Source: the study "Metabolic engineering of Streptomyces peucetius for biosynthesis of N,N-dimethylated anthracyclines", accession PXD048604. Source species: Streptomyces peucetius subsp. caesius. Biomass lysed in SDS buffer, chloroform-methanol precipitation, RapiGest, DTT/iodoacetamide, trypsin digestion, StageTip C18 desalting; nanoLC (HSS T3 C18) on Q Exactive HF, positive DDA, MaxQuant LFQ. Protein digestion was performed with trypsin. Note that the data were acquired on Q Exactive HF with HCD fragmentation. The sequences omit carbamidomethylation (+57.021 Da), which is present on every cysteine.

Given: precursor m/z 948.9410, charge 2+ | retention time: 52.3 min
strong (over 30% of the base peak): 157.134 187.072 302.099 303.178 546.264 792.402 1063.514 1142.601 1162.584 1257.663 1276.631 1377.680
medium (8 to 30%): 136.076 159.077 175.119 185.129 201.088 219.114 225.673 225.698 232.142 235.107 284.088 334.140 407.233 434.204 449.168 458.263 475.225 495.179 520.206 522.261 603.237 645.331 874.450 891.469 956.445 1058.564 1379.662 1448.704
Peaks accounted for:
  175.119 y1
  232.142 y2
  303.178 y3
  475.225 y5
  546.264 y6
  645.331 y7
  792.402 y8
  891.469 y9
  1063.514 y11
  1162.584 y12
  1276.631 y13
  1377.680 y14
  1448.704 y15
  187.072 b2
  302.099 b3
  449.168 b4
  520.206 b5
  874.450 y9-NH3
  284.088 b3-H2O
  603.237 b6-H2O
  159.077 a2
  219.114 internal FA
  334.140 internal ADF
  434.204 internal FATN
Assignment: DADFATNVDGVFVAGDAGR
Posterior probability: 99%
Modifications: none; Error: +1.3 ppm; Cleavages seen: 15 of 18; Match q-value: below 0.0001; Protein's organism: Streptomyces peucetius